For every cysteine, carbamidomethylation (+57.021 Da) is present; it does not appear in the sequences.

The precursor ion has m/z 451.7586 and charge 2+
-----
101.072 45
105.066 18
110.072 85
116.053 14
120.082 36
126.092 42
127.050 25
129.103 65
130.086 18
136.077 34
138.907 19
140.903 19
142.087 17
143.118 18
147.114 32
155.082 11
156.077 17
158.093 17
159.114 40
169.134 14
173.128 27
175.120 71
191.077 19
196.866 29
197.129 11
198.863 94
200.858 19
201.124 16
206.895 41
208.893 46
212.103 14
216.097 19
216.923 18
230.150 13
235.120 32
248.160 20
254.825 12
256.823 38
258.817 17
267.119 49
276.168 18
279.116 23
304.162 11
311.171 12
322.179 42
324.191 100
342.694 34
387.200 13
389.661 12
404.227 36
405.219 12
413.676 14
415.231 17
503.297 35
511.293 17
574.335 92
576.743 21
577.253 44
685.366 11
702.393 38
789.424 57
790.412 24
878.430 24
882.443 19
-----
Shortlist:
1. LSQAVQTR - confident, 99%
Mods: none
Formula: C37H67N13O13
Calculated mass: 901.4981 Da
Share of listed intensity explained: 27%
Taxon: Candida albicans
Assignments:
m/z 175.120: y1
m/z 276.168: y2
m/z 404.227: y3
m/z 503.297: y4
m/z 574.335: y5
m/z 702.393: y6
m/z 789.424: y7
m/z 201.124: b2
m/z 158.093: y1-NH3
m/z 387.200: y3-NH3
m/z 685.366: y6-NH3
m/z 342.694: y6-H2O++
m/z 311.171: b3-H2O
m/z 173.128: a2
m/z 101.072: Imm-Q

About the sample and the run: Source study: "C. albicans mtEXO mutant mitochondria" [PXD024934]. The specimen is from Candida albicans. Sample details: material: isolated mitochondria; extract: FASP trypsin digest. The proteins were cleaved with trypsin. Run on LTQ Orbitrap Elite, fragmented with HCD.